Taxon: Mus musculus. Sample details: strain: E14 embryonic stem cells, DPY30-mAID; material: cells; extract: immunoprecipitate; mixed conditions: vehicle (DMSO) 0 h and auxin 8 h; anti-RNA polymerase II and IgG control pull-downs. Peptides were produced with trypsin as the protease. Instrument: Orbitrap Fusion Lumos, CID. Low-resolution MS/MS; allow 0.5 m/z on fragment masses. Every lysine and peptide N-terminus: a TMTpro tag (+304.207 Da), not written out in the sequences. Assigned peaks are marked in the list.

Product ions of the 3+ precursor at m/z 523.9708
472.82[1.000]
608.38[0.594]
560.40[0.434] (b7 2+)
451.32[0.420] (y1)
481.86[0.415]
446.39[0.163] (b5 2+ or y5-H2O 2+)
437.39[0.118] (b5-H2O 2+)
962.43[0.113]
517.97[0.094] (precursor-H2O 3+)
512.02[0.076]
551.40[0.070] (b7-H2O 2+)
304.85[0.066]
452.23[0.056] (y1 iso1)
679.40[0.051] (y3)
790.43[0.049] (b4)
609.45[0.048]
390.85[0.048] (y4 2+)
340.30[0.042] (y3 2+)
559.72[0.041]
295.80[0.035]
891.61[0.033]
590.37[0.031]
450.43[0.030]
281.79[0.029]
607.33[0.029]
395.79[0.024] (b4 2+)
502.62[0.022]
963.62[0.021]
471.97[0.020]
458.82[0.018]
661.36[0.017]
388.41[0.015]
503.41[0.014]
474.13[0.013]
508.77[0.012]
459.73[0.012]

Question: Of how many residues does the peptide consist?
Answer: The peptide is 8 residues long.

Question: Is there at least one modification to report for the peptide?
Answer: Negative.

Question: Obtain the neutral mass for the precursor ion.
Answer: Taking the proton mass 1.00728 off the m/z and then multiplying by 3 gives 1568.891 Da.

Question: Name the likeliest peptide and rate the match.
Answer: EINETDLK, very strong, 99%

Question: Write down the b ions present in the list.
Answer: b4 and b7.